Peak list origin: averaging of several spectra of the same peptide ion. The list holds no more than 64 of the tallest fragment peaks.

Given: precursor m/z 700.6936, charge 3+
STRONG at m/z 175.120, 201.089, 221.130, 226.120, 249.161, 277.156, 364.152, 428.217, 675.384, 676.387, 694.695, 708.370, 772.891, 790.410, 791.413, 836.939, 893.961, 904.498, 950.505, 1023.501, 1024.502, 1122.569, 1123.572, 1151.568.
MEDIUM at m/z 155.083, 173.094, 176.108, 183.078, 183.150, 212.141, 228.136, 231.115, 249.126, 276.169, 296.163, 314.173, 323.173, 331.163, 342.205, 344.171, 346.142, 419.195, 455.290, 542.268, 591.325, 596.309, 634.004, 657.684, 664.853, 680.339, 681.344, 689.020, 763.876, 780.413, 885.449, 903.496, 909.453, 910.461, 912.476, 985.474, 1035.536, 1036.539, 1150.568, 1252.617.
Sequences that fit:
- EALNKESPYRQFYIWR 99%
Elemental formula: C98H142N26O26 | Calculated mass: 2099.0589 Da | Bonds covered: 9 of 15 | Protein match: Trehalose-6-phosphate hydrolase (treC, P28904) | Position in protein: 115-130 | Order taken from the database: P8-R10, Q11-W15
Peaks accounted for: 772.89 (y11^2), 893.96 (y13^2), 708.37 (y10^2), 694.70 (precursor-18^3), 836.94 (y12^2), 428.22 (b4), 201.09 (b2), 175.12 (y1), 950.51 (y14^2), 173.09 (a2), 664.85 (y9^2), 885.45 (y13-17^2), 183.08 (b2-18), 657.68 (y15^3), 596.31 (y13^3), 634.00 (y14^3), 314.17 (b3), 344.17 (y2-17), 912.48 (y6), 296.16 (b3-18)

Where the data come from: Origin (species): Escherichia coli. For these spectra the fragmentation method was HCD.